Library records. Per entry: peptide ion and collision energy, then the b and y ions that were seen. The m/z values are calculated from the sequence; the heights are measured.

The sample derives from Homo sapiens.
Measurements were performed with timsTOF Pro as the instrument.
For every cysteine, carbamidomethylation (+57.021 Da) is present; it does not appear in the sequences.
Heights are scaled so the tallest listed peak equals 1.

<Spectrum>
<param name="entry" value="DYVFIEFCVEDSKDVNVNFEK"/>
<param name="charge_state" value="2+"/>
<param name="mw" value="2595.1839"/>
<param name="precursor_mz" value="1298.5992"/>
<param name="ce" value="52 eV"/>
<peak_mz>276.155 279.098 378.166 423.224 525.234 537.267 638.318 750.378 767.361 849.446 964.473 1074.460 1179.600 1294.627</peak_mz>
<intensity>0.162 0.662 1.000 0.676 0.632 0.147 0.294 0.750 0.662 0.338 0.353 0.147 0.382 0.353</intensity>
<ann>"y2" "b2" "b3" "y3" "b4" "y4" "b5" "y6" "b6" "y7" "y8" "b8" "y10" "y11"</ann>
</Spectrum>

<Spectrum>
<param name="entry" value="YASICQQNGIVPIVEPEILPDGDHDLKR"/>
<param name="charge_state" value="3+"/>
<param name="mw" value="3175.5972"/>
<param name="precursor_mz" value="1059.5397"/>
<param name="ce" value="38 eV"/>
<peak_mz>235.108 416.298 420.720 435.224 526.760 583.302 595.254 639.844 668.384 723.313 752.891 817.413 840.432 851.372 866.947 955.459 965.415 972.015 1021.549 1022.436 1052.512 1106.602 1135.520 1163.624 1227.653 1234.589 1371.698 1381.161 1407.723 1471.756</peak_mz>
<intensity>0.465 0.523 1.000 0.477 0.547 0.663 0.326 0.756 0.291 0.477 0.686 0.244 0.256 0.349 0.116 0.744 0.302 0.500 0.454 0.489 0.616 0.407 0.314 0.116 0.326 0.244 0.128 0.744 0.128 0.128</intensity>
<ann>"b2" "y3" "y7^2" "b4" "y9^2" "y10^2" "b5" "y11^2" "y5" "b6" "y13^2" "y14^2" "y7" "b7" "y15^2" "y8" "b8" "y17^2" "y18^2" "b9" "y9" "y20^2" "b10" "y21^2" "y22^2" "b11" "y24^2" "b25^2" "y12" "y26^2"</ann>
</Spectrum>

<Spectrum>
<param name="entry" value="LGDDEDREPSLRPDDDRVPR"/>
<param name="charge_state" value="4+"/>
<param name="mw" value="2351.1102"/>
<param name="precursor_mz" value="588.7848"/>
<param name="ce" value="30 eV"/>
<peak_mz>264.174 272.172 321.688 371.240 379.201 485.241 514.220 798.368 855.882 930.380</peak_mz>
<intensity>0.494 0.301 0.494 0.494 0.410 1.000 0.253 0.470 0.325 0.337</intensity>
<ann>"y4^2" "y2" "y5^2" "y3" "y6^2" "y8^2" "b9^2" "b14^2" "b15^2" "b8"</ann>
</Spectrum>

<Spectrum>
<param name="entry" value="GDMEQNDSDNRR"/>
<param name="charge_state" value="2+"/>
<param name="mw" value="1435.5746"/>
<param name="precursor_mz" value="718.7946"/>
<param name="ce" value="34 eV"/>
<peak_mz>304.096 433.139 445.263 560.290 561.197 647.322 675.240 790.267 876.392 1004.450 1133.493 1262.470</peak_mz>
<intensity>0.783 0.304 0.942 0.507 0.710 0.348 0.681 0.348 0.783 1.000 0.609 0.145</intensity>
<ann>"b3" "b4" "y3" "y4" "b5" "y5" "b6" "b7" "y7" "y8" "y9" "b11"</ann>
</Spectrum>

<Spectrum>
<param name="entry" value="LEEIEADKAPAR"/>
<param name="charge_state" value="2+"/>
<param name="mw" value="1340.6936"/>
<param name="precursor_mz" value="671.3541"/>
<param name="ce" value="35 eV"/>
<peak_mz>243.134 343.209 372.177 414.246 485.261 542.341 614.303 657.368 685.340 728.405 800.367 857.448 970.532 999.499 1099.574 1167.589 1228.617</peak_mz>
<intensity>0.335 0.437 0.589 1.000 0.335 0.335 0.275 0.284 0.047 0.390 0.051 0.381 0.169 0.292 0.466 0.097 0.119</intensity>
<ann>"b2" "y3" "b3" "y4" "b4" "y5" "b5" "y6" "b6" "y7" "b7" "y8" "y9" "b9" "y10" "b11" "y11"</ann>
</Spectrum>

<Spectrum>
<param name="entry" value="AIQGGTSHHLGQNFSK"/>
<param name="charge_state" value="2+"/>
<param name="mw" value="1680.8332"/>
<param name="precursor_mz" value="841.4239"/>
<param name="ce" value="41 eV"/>
<peak_mz>234.145 313.187 370.208 381.213 427.230 495.256 528.278 615.310 623.315 680.336 752.369 793.420 889.427 930.479 1002.512 1059.533 1067.538 1154.570 1187.592 1255.618 1301.635 1312.639 1369.661 1535.735</peak_mz>
<intensity>0.216 0.221 0.333 0.809 0.529 0.701 0.191 0.108 0.235 1.000 0.387 0.544 0.853 0.377 0.373 0.211 0.201 0.446 0.054 0.049 0.157 0.142 0.103 0.225</intensity>
<ann>"y2" "b3" "b4" "y3" "b5" "y4" "b6" "b7" "y5" "y6" "b8" "y7" "b9" "y8" "b10" "b11" "y9" "y10" "b12" "y11" "b13" "y12" "y13" "b15"</ann>
</Spectrum>

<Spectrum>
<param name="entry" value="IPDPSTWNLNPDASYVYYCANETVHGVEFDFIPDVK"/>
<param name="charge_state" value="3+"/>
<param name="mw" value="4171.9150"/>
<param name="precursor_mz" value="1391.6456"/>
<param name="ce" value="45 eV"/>
<peak_mz>246.181 458.261 718.413 1024.510 1412.152 1421.670</peak_mz>
<intensity>0.519 0.519 0.926 0.963 1.000 0.815</intensity>
<ann>"y2" "y4" "y6" "b9" "y24^2" "b13"</ann>
</Spectrum>

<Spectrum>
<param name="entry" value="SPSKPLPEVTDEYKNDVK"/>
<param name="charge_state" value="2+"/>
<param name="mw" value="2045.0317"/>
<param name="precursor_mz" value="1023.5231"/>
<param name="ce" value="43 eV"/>
<peak_mz>246.181 361.208 400.219 475.251 603.346 610.356 766.409 836.451 895.452 935.520 1111.527 1210.595 1436.690</peak_mz>
<intensity>0.716 0.358 1.000 0.663 0.568 0.316 0.211 0.326 0.126 0.221 0.547 0.105 0.432</intensity>
<ann>"y2" "y3" "b4" "y4" "y5" "b6" "y6" "b8" "y7" "b9" "y9" "y10" "y12"</ann>
</Spectrum>

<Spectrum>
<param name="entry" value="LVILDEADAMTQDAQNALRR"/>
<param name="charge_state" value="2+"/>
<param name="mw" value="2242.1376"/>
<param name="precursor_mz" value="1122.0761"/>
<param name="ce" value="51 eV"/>
<peak_mz>439.328 554.355 754.435 828.480 869.461 940.499 1374.691 1489.718</peak_mz>
<intensity>0.428 1.000 0.873 0.857 0.730 0.349 0.841 0.159</intensity>
<ann>"b4" "b5" "b7" "y7" "b8" "b9" "y12" "y13"</ann>
</Spectrum>

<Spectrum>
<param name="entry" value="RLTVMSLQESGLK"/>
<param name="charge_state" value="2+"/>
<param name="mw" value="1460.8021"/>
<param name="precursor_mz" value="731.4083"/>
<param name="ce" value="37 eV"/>
<peak_mz>260.197 270.192 317.218 404.250 470.309 533.293 601.349 661.352 688.381 774.436 801.465 861.468 992.508 1058.566 1091.577 1145.598 1202.620</peak_mz>
<intensity>1.000 0.396 0.250 0.854 0.086 0.776 0.095 0.362 0.500 0.354 0.543 0.224 0.561 0.095 0.345 0.216 0.405</intensity>
<ann>"y2" "b2" "y3" "y4" "b4" "y5" "b5" "y6" "b6" "y7" "b7" "y8" "y9" "b9" "y10" "b10" "b11"</ann>
</Spectrum>

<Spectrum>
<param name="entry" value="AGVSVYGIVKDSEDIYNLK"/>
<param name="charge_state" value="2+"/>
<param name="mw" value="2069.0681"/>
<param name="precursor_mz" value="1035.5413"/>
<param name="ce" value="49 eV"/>
<peak_mz>228.134 260.197 315.166 374.240 414.235 537.303 577.298 634.320 650.387 747.404 765.414 846.472 894.457 974.567 981.489 1089.594 1096.516 1176.626 1224.611 1305.668 1323.679 1420.695 1533.780</peak_mz>
<intensity>1.000 0.961 0.571 0.455 0.974 0.649 0.532 0.468 0.727 0.520 0.662 0.649 0.364 0.870 0.766 0.312 0.338 0.325 0.260 0.559 0.974 0.130 0.130</intensity>
<ann>"b3" "y2" "b4" "y3" "b5" "y4" "b6" "b7" "y5" "b8" "y6" "b9" "y7" "b10" "y8" "b11" "y9" "b12" "y10" "b13" "y11" "b14" "b15"</ann>
</Spectrum>

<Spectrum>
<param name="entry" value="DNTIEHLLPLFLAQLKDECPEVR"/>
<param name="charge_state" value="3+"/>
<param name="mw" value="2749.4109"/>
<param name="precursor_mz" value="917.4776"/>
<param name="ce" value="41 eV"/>
<peak_mz>230.077 274.187 331.125 403.230 444.209 468.743 500.283 516.743 517.269 573.251 573.285 573.811 637.314 647.346 660.313 672.832 703.888 710.310 729.375 739.406 789.356 802.909 803.435 823.394 859.977 904.383 907.977 936.479 964.519 981.538 1021.061 1032.478 1033.531 1046.060 1089.591 1145.562 1146.615 1154.112 1210.654 1239.123 1261.178 1273.620 1293.684 1344.658 1406.768 1457.742</peak_mz>
<intensity>0.522 0.539 0.374 0.348 0.461 0.600 0.792 0.504 0.765 0.426 0.461 0.783 0.356 0.461 0.426 0.609 0.478 0.957 0.478 0.652 0.217 0.261 0.461 0.261 0.226 0.313 0.513 0.217 0.478 0.635 0.183 0.374 0.400 0.374 0.504 1.000 0.226 0.087 0.183 0.244 0.261 0.087 0.191 0.183 0.217 0.330</intensity>
<ann>"b2" "y2" "b3" "y3" "b4" "b8^2" "y4" "y8^2" "b9^2" "b5" "y9^2" "b10^2" "y10^2" "b11^2" "y5" "y11^2" "b12^2" "b6" "y12^2" "b13^2" "y6" "y13^2" "b14^2" "b7" "b15^2" "y7" "y15^2" "b8" "y16^2" "b17^2" "y17^2" "y8" "b9" "b18^2" "y18^2" "y9" "b10" "y19^2" "y20^2" "b21^2" "y21^2" "y10" "b11" "y11" "b12" "y12"</ann>
</Spectrum>